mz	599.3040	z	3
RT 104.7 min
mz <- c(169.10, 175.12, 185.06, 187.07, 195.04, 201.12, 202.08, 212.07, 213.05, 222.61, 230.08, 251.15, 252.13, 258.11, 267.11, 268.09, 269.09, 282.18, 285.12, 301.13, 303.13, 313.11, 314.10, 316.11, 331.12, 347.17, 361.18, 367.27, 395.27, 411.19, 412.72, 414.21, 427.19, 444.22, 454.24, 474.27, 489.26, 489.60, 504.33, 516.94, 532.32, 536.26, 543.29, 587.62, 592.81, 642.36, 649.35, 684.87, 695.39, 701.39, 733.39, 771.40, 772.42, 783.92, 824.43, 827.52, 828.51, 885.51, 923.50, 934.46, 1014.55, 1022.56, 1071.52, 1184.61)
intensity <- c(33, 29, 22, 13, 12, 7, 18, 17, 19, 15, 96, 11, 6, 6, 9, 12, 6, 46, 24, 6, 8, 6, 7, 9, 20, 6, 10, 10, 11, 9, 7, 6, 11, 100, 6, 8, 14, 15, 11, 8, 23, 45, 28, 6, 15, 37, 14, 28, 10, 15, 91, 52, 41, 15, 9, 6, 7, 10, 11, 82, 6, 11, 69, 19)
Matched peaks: 175.12 = y(1), 347.17 = y(3), 444.22 = y(4), 222.61 = y(4)^2, 543.29 = y(5), 642.36 = y(6), 771.40 = y(7), 934.46 = y(8), 1071.52 = y(9), 536.26 = y(9)^2, 1184.61 = y(10), 592.81 = y(10)^2, 649.35 = y(11)^2, 684.87 = y(12)^2, 733.39 = y(13)^2, 489.26 = y(13)^3, 783.92 = y(14)^2, 230.08 = b(2), 331.12 = b(3), 427.19 = y(4)-NH3, 212.07 = b(2)-H2O, 213.05 = b(2)-NH3, 313.11 = b(3)-H2O, 314.10 = b(3)-NH3, 202.08 = a(2), 303.13 = a(3), 169.10 = int(PA), 251.15 = int(IH), 282.18 = int(PAI), 301.13 = int(HY), 395.27 = int(PAII), 414.21 = int(IHY), 532.32 = int(PAIIH), 695.39 = int(PAIIHY), 489.60 = y(13)^3 iso1
Candidate sequences:
  DNTPAIIHYEVVPGDR: almost certain, 99%
Theoretical neutral mass: 1794.8901 Da | Error: +0.1 ppm | Cleavages seen: 13 of 15 | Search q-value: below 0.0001 | Protein: Fumarate hydratase (Fumarase) (fumB, O67654) | Protein positions: 123-138 | Protein's organism: Aquifex aeolicus | Measured neutral mass: 1794.890 Da | Order taken from the database: D1-N2, G14-D15

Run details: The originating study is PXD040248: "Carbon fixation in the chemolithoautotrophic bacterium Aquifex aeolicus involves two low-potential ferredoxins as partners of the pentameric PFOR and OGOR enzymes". Sample from Aquifex aeolicus. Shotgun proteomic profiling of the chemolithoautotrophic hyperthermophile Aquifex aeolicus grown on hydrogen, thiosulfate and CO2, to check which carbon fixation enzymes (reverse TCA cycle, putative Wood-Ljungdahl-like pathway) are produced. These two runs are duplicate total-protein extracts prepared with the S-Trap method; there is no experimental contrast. Experimental condition: strain: VF5; material: cells; medium: SME mineral medium with thiosulfate under H2/CO2; time: late exponential phase; extract: total protein extract (5% SDS), S-Trap digestion. Protease: trypsin. Mass spectrometer Q Exactive, fragmentation HCD.